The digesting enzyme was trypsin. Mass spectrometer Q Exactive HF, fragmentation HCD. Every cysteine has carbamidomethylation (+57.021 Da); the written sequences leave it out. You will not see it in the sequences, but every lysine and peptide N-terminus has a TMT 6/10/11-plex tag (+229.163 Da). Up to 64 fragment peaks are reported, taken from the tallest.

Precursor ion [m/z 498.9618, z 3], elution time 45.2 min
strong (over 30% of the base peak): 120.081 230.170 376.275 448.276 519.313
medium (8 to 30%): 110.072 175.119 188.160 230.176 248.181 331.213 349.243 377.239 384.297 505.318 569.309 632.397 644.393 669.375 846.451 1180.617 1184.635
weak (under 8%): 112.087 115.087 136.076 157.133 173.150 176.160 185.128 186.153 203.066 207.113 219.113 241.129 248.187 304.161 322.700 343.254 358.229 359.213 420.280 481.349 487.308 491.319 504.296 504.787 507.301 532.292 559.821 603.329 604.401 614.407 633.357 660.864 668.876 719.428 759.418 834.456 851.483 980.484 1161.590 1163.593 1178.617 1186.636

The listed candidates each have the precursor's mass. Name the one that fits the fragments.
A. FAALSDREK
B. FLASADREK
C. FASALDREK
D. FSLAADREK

A, which is FAALSDREK.

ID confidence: confident, 99%
Assigned peaks:
230.170 whole tag
120.081 Imm-F
519.313 b3+
448.276 b2+
376.275 y1+
331.213 y3++
505.318 y2+
377.239 b1+
632.397 b4+
349.243 a1+
846.451 y5-NH3+
644.393 y3-NH3+
491.319 a3+
112.087 Imm-R-NH3
834.456 b6+
487.308 y2-H2O+
719.428 b5+
185.128 internal-AL
420.280 a2+
559.821 y8++
604.401 a4+
322.700 y3-NH3++
157.133 internal-AL-CO
203.066 internal-SD
759.418 y4-NH3+